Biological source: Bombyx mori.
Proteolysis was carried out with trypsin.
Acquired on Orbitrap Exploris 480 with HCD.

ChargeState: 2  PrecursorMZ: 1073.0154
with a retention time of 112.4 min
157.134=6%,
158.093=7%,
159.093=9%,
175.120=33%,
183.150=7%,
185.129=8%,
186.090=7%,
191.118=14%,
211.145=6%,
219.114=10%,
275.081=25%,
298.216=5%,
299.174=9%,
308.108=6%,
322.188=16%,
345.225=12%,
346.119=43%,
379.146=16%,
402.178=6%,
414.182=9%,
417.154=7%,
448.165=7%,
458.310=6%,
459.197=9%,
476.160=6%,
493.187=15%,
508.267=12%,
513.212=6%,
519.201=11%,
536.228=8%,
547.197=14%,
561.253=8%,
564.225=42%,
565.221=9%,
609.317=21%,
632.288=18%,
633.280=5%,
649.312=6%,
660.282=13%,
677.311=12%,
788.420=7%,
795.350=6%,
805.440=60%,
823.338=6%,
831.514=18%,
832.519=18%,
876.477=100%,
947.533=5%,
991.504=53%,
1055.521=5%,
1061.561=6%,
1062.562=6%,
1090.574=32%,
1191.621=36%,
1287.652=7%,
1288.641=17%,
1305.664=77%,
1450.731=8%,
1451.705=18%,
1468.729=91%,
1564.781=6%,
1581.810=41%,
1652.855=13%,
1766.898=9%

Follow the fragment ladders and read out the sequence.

The precursor ion at m/z 1073.0154 carries charge 2+, so its neutral mass is 2144.016 Da.

The y series is read from the C-terminus and starts from water plus a proton (19.018):
y1 175.120: +156.102 = R
y2 322.188: +147.068 = F
y3 508.267: +186.079 = W
y4 609.317: +101.050 = T
y6 805.440: +196.123 = possibly P + V (order not shown)
y7 876.477: +71.037 = A
y8 991.504: +115.027 = D
y9 1090.574: +99.070 = V
y10 1191.621: +101.047 = T
y11 1305.664: +114.043 = N
y12 1468.729: +163.065 = Y
y13 1581.810: +113.081 = L/I
y14 1652.855: +71.045 = A
y15 1766.898: +114.043 = N
Spacing between the final y ion and MH+: 378.13 = an unread stretch

b-ion ladder, read starting at the N-terminus, from a single proton (1.007):
b2 219.114: +218.107 = possibly A + F (order not shown)
b3 379.146: +160.032 = C(+57.02)
b4 493.187: +114.041 = N
b5 564.225: +71.038 = A
b6 677.311: +113.086 = L/I

These steps get as far as (218.107 Da)C[+57.0215]NALYNTVDA(196.123 Da)TWFR, leaving the gaps open. Read L as L or I.

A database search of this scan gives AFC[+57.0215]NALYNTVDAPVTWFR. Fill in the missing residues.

The gap of 218.107 is AF, calculated 218.106.
The gap of 196.123 is PV, calculated 196.121.
Whole peptide: calculated 2144.015 Da, measured 2144.016.

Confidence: 99%
Peak assignments: [(158.09, "y(1)-NH3"), (159.09, "Imm-W"), (175.12, "y(1)"), (186.09, "int. NA"), (191.12, "a(2)"), (219.11, "b(2)"), (275.08, "int. C[+57.0215]N"), (299.17, "int. NAL"), (308.11, "int. FC[+57.0215]"), (322.19, "y(2)"), (346.12, "int. C[+57.0215]NA"), (379.15, "b(3)"), (476.16, "b(4)-NH3"), (493.19, "b(4)"), (508.27, "y(3)"), (536.23, "a(5)"), (547.20, "b(5)-NH3"), (564.23, "b(5)"), (609.32, "y(4)"), (649.31, "a(6)"), (660.28, "b(6)-NH3"), (677.31, "b(6)"), (805.44, "y(6)"), (876.48, "y(7)"), (991.50, "y(8)"), (1090.57, "y(9)"), (1191.62, "y(10)"), (1287.65, "y(11)-H2O"), (1288.64, "y(11)-NH3"), (1305.66, "y(11)"), (1451.71, "y(12)-NH3"), (1468.73, "y(12)"), (1564.78, "y(13)-NH3"), (1581.81, "y(13)"), (1652.86, "y(14)"), (1766.90, "y(15)")]
Probable second peptide in the scan: LALYTALGGIKPHQC[+57.0215]LPITIDVGTNTQSM[+15.9949]LDDPLYIGLR [z=4] - b(2) 185.13, b(3) 298.22, y(3) 345.23, y(4) 458.31, y(7) 831.51, y(9) 1061.56